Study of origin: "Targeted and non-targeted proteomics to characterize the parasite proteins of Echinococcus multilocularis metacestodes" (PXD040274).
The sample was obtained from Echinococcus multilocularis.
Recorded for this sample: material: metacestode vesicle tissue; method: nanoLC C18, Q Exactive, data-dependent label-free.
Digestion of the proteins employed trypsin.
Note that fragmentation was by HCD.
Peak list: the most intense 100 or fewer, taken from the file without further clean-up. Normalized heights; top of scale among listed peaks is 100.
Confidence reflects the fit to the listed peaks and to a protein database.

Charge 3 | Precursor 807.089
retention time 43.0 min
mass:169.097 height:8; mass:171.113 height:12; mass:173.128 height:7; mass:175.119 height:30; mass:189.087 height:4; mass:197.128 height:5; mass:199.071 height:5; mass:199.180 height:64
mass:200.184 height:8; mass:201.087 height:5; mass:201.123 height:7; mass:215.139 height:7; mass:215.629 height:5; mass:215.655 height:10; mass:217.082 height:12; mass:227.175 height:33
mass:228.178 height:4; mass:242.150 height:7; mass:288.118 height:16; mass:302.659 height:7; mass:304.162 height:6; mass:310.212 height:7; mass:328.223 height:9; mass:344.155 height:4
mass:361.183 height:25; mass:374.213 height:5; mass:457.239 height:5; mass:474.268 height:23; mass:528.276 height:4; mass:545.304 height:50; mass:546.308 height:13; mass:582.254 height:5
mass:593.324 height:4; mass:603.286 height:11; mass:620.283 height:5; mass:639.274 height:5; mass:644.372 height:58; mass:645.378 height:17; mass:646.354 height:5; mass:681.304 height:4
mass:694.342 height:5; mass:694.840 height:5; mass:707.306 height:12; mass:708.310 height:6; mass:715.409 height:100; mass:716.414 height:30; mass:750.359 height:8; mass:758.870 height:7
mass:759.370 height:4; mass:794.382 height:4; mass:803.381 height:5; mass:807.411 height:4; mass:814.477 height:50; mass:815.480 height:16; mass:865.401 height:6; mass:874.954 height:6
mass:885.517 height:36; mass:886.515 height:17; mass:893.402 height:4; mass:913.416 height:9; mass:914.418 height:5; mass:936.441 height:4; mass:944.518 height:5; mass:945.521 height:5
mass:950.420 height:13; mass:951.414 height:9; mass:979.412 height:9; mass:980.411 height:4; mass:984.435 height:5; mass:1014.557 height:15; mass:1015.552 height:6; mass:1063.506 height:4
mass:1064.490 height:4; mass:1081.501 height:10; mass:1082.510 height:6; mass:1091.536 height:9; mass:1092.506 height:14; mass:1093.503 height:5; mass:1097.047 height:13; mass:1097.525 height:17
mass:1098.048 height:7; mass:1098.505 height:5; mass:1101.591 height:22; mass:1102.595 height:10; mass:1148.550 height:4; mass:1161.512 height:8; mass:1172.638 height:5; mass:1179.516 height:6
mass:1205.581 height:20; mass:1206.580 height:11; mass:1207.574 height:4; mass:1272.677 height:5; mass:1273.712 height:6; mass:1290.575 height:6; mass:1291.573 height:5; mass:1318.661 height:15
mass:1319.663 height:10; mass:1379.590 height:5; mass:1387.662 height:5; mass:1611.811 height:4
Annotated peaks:
| m/z | ion |
|---|---|
| 715.41 | y7 |
| 199.18 | a2 |
| 644.37 | y6 |
| 814.48 | y8 |
| 545.30 | y5 |
| 885.52 | y9 |
| 227.18 | b2 |
| 716.41 | y7 isotope |
| 175.12 | y1 |
| 361.18 | y3 |
| 474.27 | y4 |
| 1101.59 | y11 |
| 1205.58 | b12 |
| 886.52 | y9 isotope |
| 645.38 | y6 isotope |
| 288.12 | internal SEA |
| 815.48 | y8 isotope |
| 1318.66 | b13 |
| 1014.56 | y10 |
| 546.31 | y5 isotope |
| 1097.05 | y22++ |
| 171.11 | internal GL |
| 217.08 | internal SE |
| 1206.58 | b12 isotope |
| 1102.60 | y11 isotope |
| 1319.66 | b13 isotope |
| 328.22 | b3 |
| 1091.54 | b10 |
| 200.18 | a2 isotope |
| 215.14 | internal IT |
| 201.12 | internal TV |
| 242.15 | internal AVA |
| 173.13 | internal TV-CO |
| 310.21 | b3-H2O |
| 758.87 | b15-H2O++ |
| 304.16 | y2 |
| 874.95 | y18++ |
| 1015.55 | y10 isotope |
| 199.07 | internal SE-H2O |
| 197.13 | internal IT-H2O |
| 457.24 | y4-NH3 |
| 694.84 | b14-H2O++ isotope |
| 201.09 | internal EA |
| 694.34 | b14-H2O++ |
| 228.18 | b2 isotope |
| 344.16 | y3-NH3 |
| 1148.55 | b11 |
| 528.28 | y5-NH3 |
| 189.09 | internal SE-CO |
| 794.38 | b16-H2O++ |
| 759.37 | b15-H2O++ isotope |
| 1207.57 | b12 2nd isotope |
Candidate: LITVEDHGPEGGLSEAVAVALGER 0.99
Mods: none | Chemical formula: C104H171N29O37 | Explained intensity: 73% | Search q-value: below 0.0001 | Observed mass: 2418.245 Da | Order not fixed by the main ion series: V4-D6, H7-E10